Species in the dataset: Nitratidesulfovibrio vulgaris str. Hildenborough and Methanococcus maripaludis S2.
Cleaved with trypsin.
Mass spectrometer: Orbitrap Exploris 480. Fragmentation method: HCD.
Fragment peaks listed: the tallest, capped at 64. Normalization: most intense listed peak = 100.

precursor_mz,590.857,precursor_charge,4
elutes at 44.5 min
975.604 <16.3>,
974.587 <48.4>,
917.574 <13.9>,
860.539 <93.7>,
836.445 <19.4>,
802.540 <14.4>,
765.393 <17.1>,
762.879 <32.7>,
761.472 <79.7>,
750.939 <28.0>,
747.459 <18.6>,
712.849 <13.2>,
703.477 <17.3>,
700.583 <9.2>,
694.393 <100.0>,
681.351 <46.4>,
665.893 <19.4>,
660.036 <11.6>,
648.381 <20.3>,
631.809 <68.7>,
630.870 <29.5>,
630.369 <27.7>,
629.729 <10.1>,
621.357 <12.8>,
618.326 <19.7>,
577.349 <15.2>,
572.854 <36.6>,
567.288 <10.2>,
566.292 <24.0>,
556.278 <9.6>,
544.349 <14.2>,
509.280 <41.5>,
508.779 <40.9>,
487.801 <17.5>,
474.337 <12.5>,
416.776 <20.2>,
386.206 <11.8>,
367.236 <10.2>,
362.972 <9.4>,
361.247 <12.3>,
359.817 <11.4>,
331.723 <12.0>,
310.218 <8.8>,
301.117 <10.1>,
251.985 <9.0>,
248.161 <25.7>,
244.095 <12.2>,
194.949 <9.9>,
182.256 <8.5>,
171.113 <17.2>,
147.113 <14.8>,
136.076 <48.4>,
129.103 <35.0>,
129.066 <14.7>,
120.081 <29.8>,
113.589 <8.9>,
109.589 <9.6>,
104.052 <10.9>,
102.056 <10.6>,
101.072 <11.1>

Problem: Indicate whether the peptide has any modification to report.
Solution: Nope.

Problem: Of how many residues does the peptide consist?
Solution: 24 residues in total.

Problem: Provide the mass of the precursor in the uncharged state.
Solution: Computed: 2359.399 Da. Method: (m/z − 1.00728) × 4.

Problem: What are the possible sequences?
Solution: IGVIHGLAVLGADGLGDVTKIITK
ID confidence: almost certain

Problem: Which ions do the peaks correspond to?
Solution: {"101.07": "internal GA-CO", "129.07": "internal GA", "129.10": "y1-H2O", "147.11": "y1", "171.11": "b2", "244.10": "internal GAD", "248.16": "y2", "301.12": "internal GADG", "361.25": "y3", "474.34": "y4", "487.80": "y9 2+", "544.35": "y10 2+", "572.85": "y11 2+", "577.35": "b6", "621.36": "y12-H2O 2+", "630.37": "y12 2+", "630.87": "y12 2+ isotope", "665.89": "y13 2+", "694.39": "y14 2+", "703.48": "y6", "750.94": "y15 2+", "761.47": "b8", "802.54": "y7", "860.54": "b9", "917.57": "y8", "974.59": "y9"}